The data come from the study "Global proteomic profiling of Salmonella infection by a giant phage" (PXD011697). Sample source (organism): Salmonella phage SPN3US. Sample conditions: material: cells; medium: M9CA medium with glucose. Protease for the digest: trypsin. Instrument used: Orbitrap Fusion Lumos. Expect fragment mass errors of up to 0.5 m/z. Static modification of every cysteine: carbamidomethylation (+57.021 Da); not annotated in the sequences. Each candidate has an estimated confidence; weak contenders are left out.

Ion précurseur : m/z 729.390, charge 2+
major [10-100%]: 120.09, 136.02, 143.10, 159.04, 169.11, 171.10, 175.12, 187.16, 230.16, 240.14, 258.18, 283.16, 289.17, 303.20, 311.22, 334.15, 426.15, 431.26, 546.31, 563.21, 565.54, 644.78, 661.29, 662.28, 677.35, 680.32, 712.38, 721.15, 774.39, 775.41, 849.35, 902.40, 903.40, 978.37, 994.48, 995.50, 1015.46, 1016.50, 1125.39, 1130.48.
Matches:
1. VSAANLQLDDKQR (0.99)
PTMs: none | Monoisotopic mass: 1456.7634 Da | Intensity explained: 35% | Bond coverage: 12 of 12 | Precursor neutral mass: 1456.765 Da | Stretches of unproven order: none
Fragment assignments: y1+ 175.12, b3-H2O+ 240.14, b2+ 187.16, b2-H2O+ 169.11, y6+ 774.39, y7+ 902.40, y12++ 680.32, y3+ 431.26, y5+ 661.29, b3+ 258.18, y4+ 546.31, a2+ 159.04, a3+ 230.16, y2+ 303.20, b4-H2O+ 311.22, b5-NH3+ 426.15, y8+ 1015.46, y9++ 565.54